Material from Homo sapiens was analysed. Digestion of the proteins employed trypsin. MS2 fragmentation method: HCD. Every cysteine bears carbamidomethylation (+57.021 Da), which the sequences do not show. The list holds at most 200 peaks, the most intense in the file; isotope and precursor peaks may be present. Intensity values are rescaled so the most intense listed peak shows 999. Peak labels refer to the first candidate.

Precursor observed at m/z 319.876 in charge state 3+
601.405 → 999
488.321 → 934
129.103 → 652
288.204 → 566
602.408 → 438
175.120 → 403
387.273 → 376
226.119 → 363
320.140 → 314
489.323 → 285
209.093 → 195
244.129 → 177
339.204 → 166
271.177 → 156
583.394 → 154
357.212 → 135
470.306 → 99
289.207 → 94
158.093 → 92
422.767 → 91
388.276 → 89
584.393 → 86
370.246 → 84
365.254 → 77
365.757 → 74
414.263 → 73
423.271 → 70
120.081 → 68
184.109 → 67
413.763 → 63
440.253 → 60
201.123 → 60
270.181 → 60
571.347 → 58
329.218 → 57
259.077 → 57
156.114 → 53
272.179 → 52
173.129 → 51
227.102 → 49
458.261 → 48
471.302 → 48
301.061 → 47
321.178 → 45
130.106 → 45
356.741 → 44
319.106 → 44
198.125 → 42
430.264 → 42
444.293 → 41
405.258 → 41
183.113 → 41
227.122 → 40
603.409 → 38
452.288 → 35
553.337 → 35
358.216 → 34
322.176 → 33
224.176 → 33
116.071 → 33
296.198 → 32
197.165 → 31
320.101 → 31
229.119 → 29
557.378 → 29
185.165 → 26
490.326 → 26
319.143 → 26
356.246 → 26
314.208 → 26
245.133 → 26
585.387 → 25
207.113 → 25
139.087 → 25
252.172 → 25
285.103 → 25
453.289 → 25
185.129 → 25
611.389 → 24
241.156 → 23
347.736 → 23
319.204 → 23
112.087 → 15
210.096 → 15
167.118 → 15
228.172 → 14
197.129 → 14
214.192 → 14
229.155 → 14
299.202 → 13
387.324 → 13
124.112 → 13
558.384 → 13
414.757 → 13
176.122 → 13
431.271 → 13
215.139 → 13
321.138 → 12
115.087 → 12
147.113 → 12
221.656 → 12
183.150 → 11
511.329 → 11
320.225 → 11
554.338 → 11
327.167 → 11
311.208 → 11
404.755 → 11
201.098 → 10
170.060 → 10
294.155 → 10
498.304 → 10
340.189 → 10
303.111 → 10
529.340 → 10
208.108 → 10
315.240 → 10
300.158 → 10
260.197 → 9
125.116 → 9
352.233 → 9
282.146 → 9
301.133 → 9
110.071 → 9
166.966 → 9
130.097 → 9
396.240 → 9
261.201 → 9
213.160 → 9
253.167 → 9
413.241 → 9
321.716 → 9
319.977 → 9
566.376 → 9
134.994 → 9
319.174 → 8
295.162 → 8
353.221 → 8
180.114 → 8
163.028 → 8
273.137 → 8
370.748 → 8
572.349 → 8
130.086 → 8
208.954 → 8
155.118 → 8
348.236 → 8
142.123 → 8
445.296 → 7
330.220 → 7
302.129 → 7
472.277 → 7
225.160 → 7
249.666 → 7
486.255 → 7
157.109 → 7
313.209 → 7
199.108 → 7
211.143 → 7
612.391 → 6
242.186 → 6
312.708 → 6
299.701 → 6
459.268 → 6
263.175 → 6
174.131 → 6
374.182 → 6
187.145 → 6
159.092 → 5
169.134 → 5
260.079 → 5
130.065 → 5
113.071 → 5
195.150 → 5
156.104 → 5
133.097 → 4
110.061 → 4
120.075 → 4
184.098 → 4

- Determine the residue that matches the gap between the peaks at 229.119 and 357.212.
  Spacing 128.093 -> lysine (K), residue mass 128.095.

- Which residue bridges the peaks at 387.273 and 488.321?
  Observed difference: 101.048. Matching residue: threonine (T). Residue mass: 101.048.

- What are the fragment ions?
  y_1 175.120, y_2 288.204, y_3 387.273, y_4 488.321, y_5 601.405, y_6^2 365.254, y_7^2 422.767, b_2 229.119, b_3 357.212, b_5 571.347, y_1-H2O 157.109, y_1-NH3 158.093, y_2-NH3 271.177, y_3-NH3 370.246, y_5-H2O 583.394, y_6-H2O^2 356.246, y_6-NH3^2 356.741, y_7-H2O^2 413.763, b_3-H2O 339.204, b_3-NH3 340.189, b_4-H2O 452.288, b_5-H2O 553.337, a_2 201.123, a_3 329.218, internal VL-CO 185.165, internal LT-CO 187.145, internal LT-H2O 197.129, internal VL 213.160, internal KL-CO 214.192, internal LT 215.139, internal KL 242.186, internal DK 244.129, internal LTV-H2O 296.198, internal LTV 314.208, internal DKLT 458.261, imm(R-NH3) 112.087, y_1 isotope 176.122, internal DK isotope 245.133, y_2-NH3 isotope 272.179, y_2 isotope 289.207, a_3 isotope 330.220, b_3 isotope 358.216, y_6^2 isotope 365.757, y_3 isotope 388.276, y_7^2 isotope 423.271, internal DKLT isotope 459.268, y_4 isotope 489.323, y_4 2nd isotope 490.326, b_5-H2O isotope 554.338, b_5 isotope 572.349, y_5-H2O isotope 584.393, y_5 isotope 602.408, y_5 2nd isotope 603.409

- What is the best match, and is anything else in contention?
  {"LDKLTVLR": 0.99}